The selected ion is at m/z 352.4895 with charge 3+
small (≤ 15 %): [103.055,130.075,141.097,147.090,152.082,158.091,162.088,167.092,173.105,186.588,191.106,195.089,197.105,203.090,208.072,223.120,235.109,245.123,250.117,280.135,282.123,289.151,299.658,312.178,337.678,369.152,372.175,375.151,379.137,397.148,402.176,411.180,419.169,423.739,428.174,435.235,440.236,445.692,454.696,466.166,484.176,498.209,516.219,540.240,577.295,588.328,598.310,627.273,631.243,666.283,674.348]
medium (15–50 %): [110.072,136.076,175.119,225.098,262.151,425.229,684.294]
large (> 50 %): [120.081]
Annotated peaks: 110.072: immonium H, 120.081: immonium F, 136.076: immonium Y, 158.091: y1-NH3, 167.092: int(HG-CO), 175.119: y1, 186.588: b3 2+, 195.089: int(HG), 197.105: int(SH-CO), 225.098: int(SH), 235.109: b2, 245.123: y2-NH3, 262.151: y2, 369.152: int(SHGS), 397.148: int(HGSD), 402.176: y7-H2O 2+, 411.180: y7 2+, 445.692: y8-H2O 2+, 454.696: y8 2+, 498.209: b5-H2O, 516.219: b5, 540.240: y4, 627.273: y5, 631.243: b6, 666.283: y6-H2O, 684.294: y6
Ranked matches:
* FSHGSDYSR [very strong]
Modified residues: none | Elemental formula: C45H62N14O16 | Calculated monoisotopic mass: 1054.4468 Da | Precursor error: -0.1 ppm | Explained intensity: 74% | Protein match: SAFB-like transcription modulator (SLTM, A0A8V0ZSL6) | Protein positions: 760-768 | Protein's organism: Gallus gallus | Measured neutral mass: 1054.447 Da | Order taken from the database: none

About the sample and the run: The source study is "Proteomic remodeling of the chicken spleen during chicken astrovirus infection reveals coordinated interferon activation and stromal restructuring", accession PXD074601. The specimen is from Gallus gallus. The study asks how chicken astrovirus infection, linked to white chick syndrome, changes the spleen proteome. Twenty-one-day-old specific-pathogen-free White Leghorn chickens were orally infected with the virus or given PBS, and spleens taken 4 days later were compared by label-free quantitative proteomics and integrated with earlier RNA-seq data. Sample details: strain: specific-pathogen-free White Leghorn; material: spleen; time: 4 days post-infection. Protease: trypsin. The measurements were made on Q Exactive.